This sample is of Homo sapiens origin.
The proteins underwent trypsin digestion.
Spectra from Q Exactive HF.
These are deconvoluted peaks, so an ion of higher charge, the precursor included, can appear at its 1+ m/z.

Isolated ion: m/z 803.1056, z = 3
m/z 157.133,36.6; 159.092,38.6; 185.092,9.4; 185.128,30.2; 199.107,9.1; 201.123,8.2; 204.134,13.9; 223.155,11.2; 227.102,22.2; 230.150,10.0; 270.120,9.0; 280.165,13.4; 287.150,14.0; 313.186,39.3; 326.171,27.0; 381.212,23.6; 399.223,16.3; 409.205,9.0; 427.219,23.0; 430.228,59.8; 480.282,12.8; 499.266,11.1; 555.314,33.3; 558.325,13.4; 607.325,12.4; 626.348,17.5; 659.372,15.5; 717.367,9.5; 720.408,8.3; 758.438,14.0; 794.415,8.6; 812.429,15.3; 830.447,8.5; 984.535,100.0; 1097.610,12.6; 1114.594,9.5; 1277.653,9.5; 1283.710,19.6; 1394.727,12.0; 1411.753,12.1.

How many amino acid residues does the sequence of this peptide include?
Number of residues: 21.

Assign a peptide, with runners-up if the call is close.
ALQWPSLTVQWLPEVTKPEGK - firm, 99%

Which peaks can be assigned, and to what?
  157.133 a2
  159.092 imm. W
  185.092 internal PS
  185.128 b2
  199.107 internal PE-CO
  201.123 internal SL
  204.134 y2
  227.102 internal PE
  230.150 internal TK
  313.186 b3
  326.171 internal PEV
  399.223 internal PSLT
  427.219 internal PEVT
  430.228 y4
  499.266 b4
  555.314 internal PEVTK
  558.325 y5
  626.348 internal PSLTVQ
  659.372 y6
  758.438 y7
  984.535 y9
  1097.610 y10
  1394.727 y12-NH3
  1411.753 y12

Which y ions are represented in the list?
y2, y4, y5, y6, y7, y9, y10 and y12.